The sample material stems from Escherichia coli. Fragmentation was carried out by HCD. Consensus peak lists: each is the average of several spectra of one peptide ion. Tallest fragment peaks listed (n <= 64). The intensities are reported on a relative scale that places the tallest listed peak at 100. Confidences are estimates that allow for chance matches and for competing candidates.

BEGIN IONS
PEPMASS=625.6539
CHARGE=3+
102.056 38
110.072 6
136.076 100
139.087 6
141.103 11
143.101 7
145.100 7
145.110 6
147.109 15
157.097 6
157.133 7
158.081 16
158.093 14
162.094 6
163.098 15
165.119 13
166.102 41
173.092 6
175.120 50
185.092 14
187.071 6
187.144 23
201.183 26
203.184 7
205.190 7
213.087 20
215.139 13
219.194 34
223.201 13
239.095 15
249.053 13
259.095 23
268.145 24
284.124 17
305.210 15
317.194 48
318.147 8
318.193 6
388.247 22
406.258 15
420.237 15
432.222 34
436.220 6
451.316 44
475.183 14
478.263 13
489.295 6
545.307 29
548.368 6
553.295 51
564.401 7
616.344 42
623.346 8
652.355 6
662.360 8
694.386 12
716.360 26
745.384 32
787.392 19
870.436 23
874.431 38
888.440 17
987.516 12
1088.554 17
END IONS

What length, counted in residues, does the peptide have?
14 residues in total.

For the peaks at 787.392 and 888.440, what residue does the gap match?
The gap amounts to 101.048; the matching residue is threonine (T) at residue mass 101.048.

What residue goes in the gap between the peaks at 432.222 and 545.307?
That is a gap of 113.085, so it matches leucine or isoleucine (L/I) (residue mass 113.084).

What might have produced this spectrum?
1. [iTRAQ8plex]-TM[Oxidation]YATLEEAIDAAR: firm

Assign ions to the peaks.
m/z 175.120: y1
m/z 317.194: y3
m/z 432.222: y4
m/z 545.307: y5
m/z 616.344: y6
m/z 745.384: y7
m/z 874.431: y8
m/z 987.516: y9
m/z 1088.554: y10
m/z 406.258: b1
m/z 553.295: b2
m/z 716.360: b3
m/z 787.392: b4
m/z 888.440: b5
m/z 158.093: y1-NH3
m/z 489.295: b2-CH4SO
m/z 652.355: b3-CH4SO
m/z 870.436: b5-H2O
m/z 145.100: AT-CO internal
m/z 173.092: AT internal
m/z 187.071: DA internal
m/z 187.144: TL-CO internal
m/z 215.139: TL internal
m/z 259.095: EE internal
m/z 102.056: imm. E
m/z 136.076: imm. Y
m/z 305.210: cleaved tag
m/z 318.193: y3 isotope